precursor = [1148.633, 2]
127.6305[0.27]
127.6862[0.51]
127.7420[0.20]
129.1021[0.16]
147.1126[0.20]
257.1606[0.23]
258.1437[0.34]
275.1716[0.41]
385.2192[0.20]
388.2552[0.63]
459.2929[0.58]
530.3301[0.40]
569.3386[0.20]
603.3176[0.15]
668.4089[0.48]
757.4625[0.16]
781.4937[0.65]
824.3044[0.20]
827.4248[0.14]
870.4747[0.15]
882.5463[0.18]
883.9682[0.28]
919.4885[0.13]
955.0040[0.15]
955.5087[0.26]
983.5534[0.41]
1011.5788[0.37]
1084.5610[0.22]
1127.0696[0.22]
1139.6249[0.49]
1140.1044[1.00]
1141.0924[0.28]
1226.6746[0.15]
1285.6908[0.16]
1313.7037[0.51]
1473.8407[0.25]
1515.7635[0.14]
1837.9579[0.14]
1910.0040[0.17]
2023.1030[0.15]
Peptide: IRDALVITEQSSPENLAALQK
Estimated confidence: 99%
Mods: none
Monoisotopic mass: 2295.2434 Da
Share of listed intensity explained: 63%
Backbone bonds with an ion: 15 of 20
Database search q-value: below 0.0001
From protein: Ribosomal L11 methyltransferase (Amuc_1619, B2ULZ5)
Organism: Akkermansia muciniphila
Neutral mass: 2295.251 Da
Peak identities: 129.1021 [y1-H2O] | 147.1126 [y1] | 257.1606 [y2-H2O] | 258.1437 [y2-NH3] | 275.1716 [y2] | 385.2192 [b3] | 388.2552 [y3] | 459.2929 [y4] | 530.3301 [y5] | 569.3386 [b5] | 668.4089 [b6] | 757.4625 [y7] | 781.4937 [b7] | 827.4248 [b15++] | 882.5463 [b8] | 883.9682 [b16++] | 919.4885 [b17++] | 955.0040 [b18++] | 955.5087 [b18++ 13C] | 983.5534 [y9] | 1011.5788 [b9] | 1226.6746 [b11] | 1313.7037 [b12] | 1515.7635 [y14] | 1837.9579 [b17]

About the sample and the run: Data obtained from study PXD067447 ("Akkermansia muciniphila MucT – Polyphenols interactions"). organism=Akkermansia muciniphila ATCC BAA-835. Sample details: strain: MucT (ATCC BAA-835); material: cells; medium: basal medium; treatment: vehicle control; time: 12 h. Proteolysis: trypsin. Fragmentation was carried out by HCD, with Orbitrap Exploris 480 as the instrument.